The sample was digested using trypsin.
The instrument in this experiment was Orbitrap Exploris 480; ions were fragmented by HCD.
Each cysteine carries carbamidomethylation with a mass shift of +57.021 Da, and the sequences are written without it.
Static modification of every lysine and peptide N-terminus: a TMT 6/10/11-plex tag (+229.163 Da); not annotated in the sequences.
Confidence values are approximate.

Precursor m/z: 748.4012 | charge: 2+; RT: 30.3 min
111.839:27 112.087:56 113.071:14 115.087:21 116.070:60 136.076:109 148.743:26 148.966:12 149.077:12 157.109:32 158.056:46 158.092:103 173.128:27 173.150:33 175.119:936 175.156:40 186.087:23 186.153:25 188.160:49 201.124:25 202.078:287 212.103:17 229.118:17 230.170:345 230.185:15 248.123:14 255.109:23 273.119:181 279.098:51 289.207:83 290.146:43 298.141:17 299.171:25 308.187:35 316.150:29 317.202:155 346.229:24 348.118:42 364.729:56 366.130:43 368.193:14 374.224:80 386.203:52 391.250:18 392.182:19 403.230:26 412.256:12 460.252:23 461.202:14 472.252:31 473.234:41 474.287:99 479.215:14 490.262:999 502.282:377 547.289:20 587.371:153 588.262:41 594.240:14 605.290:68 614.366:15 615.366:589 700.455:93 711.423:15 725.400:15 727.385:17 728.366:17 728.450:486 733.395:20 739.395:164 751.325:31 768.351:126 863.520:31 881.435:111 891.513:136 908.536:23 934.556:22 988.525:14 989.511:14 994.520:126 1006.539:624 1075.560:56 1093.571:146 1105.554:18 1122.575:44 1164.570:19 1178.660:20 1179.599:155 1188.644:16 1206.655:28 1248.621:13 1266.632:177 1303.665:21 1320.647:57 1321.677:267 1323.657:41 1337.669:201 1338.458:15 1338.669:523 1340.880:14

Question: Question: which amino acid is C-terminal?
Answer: Residue: arginine (R).

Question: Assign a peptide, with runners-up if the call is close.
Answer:
1. SGQLIYDSLDR: confident, 99%

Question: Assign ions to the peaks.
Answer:
  175.12 y1+
  290.15 y2+
  403.23 y3+
  490.26 y4+
  605.29 y5+
  768.35 y6+
  881.44 y7+
  994.52 y8+
  1122.58 y9+
  1179.60 y10+
  317.20 b1+
  374.22 b2+
  502.28 b3+
  615.37 b4+
  728.45 b5+
  891.51 b6+
  1006.54 b7+
  1093.57 b8+
  1206.66 b9+
  1321.68 b10+
  157.11 y1-H2O+
  158.09 y1-NH3+
  273.12 y2-NH3+
  386.20 y3-NH3+
  472.25 y4-H2O+
  473.23 y4-NH3+
  588.26 y5-NH3+
  751.33 y6-NH3+
  1105.55 y9-NH3+
  711.42 b5-NH3+
  988.53 b7-H2O+
  989.51 b7-NH3+
  1075.56 b8-H2O+
  1188.64 b9-H2O+
  1303.67 b10-H2O+
  289.21 a1+
  346.23 a2+
  474.29 a3+
  587.37 a4+
  700.46 a5+
  863.52 a6+
  1178.66 a9+
  739.40 precursor-H2O++
  173.13 int SL-CO
  186.09 int GQ
  201.12 int SL
  229.12 int LD
  279.10 int YD
  298.14 int DSL-H2O
  299.17 int GQL
  316.15 int DSL
  348.12 int YDS-H2O
  366.13 int YDS
  392.18 int IYD
  412.26 int GQLI
  479.22 int IYDS
  112.09 R-NH3 immonium
  136.08 Y immonium
  230.17 tag ion

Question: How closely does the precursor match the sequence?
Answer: Calculated m/z 748.4013 implies an error of -0.2 ppm.

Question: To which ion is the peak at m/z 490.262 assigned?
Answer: The signal at m/z 490.262 corresponds to y4+, namely the last 4 residues (SLDR), charge 1+.